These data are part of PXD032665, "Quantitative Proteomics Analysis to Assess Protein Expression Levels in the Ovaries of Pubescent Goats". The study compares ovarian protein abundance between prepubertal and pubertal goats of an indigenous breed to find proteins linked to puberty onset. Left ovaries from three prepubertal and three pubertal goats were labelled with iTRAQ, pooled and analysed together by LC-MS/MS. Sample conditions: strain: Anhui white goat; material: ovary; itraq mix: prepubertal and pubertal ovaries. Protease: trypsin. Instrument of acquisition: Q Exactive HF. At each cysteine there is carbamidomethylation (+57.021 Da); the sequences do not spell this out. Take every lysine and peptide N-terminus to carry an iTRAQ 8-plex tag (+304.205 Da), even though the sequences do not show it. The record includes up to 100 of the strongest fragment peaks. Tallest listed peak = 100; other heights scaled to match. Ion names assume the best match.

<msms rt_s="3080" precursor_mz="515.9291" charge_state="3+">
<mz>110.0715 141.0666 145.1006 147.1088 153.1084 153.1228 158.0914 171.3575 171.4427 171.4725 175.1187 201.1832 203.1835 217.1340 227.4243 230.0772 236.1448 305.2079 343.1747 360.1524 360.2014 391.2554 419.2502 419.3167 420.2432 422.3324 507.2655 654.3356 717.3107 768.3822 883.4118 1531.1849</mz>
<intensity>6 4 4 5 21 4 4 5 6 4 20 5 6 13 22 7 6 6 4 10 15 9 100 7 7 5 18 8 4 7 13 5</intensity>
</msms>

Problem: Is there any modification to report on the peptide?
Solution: Negative.

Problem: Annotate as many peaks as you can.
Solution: y1-NH3 (158.0914); y1 (175.1187); internal-DN (230.0772); y3-NH3 (343.1747); internal-PFD (360.1524); y3 (360.2014); a1 (391.2554); b1 (419.2502); y4 (507.2655); y5 (654.3356); y6 (768.3822); y7 (883.4118)

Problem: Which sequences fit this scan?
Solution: NPFDNFFGQR (confidence 0.99)

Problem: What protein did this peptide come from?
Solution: DnaJ heat shock protein family (Hsp40) member B1 (DNAJB1, A0A8C2XWW2), residues 148 to 157.